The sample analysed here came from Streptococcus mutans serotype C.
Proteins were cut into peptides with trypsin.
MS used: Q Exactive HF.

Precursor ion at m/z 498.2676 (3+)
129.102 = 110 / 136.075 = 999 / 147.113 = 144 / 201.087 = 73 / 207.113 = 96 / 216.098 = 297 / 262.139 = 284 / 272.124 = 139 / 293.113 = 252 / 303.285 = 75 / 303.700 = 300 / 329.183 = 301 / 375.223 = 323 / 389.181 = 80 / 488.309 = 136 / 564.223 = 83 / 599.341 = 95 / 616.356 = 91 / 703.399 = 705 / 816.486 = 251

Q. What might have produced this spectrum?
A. EAAYEILSQLLDK (99%)

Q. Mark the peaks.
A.
mz,ion
147.113,y1
262.139,y2
375.223,y3
488.309,y4
703.399,y6
816.486,y7
201.087,b2
272.124,b3
564.223,b5
129.102,y1-H2O
599.341,y5-NH3
216.098,int SQ
293.113,int YE
329.183,int LSQ
136.075,imm(Y)

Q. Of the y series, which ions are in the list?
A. y1, y2, y3, y4, y6 and y7.

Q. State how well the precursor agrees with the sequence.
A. The calculated m/z equals 498.2680; accordingly, the error equals -0.7 ppm.